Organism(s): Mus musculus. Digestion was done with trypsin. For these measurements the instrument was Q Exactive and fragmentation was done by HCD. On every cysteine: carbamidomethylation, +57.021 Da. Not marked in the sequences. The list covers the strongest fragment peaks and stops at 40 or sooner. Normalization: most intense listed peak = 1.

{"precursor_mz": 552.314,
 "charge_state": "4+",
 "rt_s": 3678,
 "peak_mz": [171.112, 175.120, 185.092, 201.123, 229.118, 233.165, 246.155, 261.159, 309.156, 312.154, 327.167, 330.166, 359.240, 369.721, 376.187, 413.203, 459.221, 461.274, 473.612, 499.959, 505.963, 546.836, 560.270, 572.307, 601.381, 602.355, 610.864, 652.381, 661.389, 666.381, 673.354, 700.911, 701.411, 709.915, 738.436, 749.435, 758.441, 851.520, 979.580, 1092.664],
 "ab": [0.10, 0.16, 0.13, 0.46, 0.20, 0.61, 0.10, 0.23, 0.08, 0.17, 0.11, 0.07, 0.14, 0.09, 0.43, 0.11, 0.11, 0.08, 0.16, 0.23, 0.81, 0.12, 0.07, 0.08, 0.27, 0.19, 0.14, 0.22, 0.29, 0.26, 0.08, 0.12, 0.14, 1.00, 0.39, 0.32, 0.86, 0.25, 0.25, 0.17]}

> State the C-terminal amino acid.
R, arginine.

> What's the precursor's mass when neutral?
The neutral mass is 2205.227 Da, from (m/z − 1.00728) × 4.

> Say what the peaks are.
y(1) +R: 175.120
y(2) +A: 246.155
y(3) +L: 359.240
y(4) +K[GG]: 601.381
y(5) +H: 738.436
y(5)++: 369.721
y(6) +L: 851.520
y(7) +Q: 979.580
y(8) +L: 1092.664
y(8)++: 546.836
y(9)++ +Q: 610.864
y(10)++ +T: 661.389
y(11)++ +P: 709.915
y(11)+++: 473.612
y(12)++ +P: 758.441
y(12)+++: 505.963
b(2) +FL: 261.159
b(3) +D: 376.187
y(9)-NH3++: 602.355
y(10)-H2O++: 652.381
y(11)-H2O++: 700.911
y(12)-H2O++: 749.435
b(5)-H2O: 572.307
b(6)-H2O: 673.354
a(2): 233.165
LD-CO internal: 201.123
LD internal: 229.118
PTQ-H2O internal: 309.156
DIT-H2O internal: 312.154
PTQ internal: 327.167
DIT internal: 330.166
y(11)-H2O++ isotope: 701.411

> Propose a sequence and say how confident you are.
FLDITTPPTQLQLHK[GG]LAR
Probability correct: 0.99

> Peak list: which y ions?
y1, y2, y3, y4, y5, y6, y7, y8, y9, y10, y11 and y12.

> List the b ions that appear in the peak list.
b2 and b3.